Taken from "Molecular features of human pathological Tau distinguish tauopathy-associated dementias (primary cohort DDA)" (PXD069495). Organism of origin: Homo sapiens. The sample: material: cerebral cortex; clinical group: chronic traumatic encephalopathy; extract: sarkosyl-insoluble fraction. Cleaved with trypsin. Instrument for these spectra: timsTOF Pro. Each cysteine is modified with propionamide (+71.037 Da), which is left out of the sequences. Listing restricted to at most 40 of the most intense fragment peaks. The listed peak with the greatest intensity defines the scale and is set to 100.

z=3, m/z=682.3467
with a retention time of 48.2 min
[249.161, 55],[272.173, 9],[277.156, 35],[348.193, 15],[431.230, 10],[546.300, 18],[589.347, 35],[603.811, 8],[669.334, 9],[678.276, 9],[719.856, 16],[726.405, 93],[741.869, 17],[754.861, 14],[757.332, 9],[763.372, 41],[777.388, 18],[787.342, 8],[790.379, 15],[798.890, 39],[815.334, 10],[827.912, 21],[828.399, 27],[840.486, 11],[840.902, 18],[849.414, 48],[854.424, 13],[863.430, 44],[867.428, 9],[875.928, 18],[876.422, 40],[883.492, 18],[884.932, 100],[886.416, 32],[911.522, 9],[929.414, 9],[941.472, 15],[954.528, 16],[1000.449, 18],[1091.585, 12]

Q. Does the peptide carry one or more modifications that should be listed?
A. Affirmative: citrullination on R12.

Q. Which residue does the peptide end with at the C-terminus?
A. R = arginine.

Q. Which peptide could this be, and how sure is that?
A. YLATASTMDHAR(cit)HGFLPR
Probability correct: 0.90

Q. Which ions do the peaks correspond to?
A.
249.16 a2
272.17 y2
277.16 b2
348.19 b3
431.23 b4-H2O
546.30 y9++
589.35 y5
603.81 y10++
669.33 y11++
719.86 y12++
726.41 y6
754.86 y13-NH3++
763.37 y13++
790.38 y14-NH3++
798.89 y14++
840.90 y15-NH3++
849.41 y15++
875.93 y16-H2O++
876.42 y16-NH3++
883.49 y7
884.93 y16++
941.47 y17++
954.53 y8
1091.59 y9

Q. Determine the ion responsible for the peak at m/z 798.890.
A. m/z 798.890 represents y14++, namely the last 14 residues (ASTMDHARHGFLPR), charge 2+.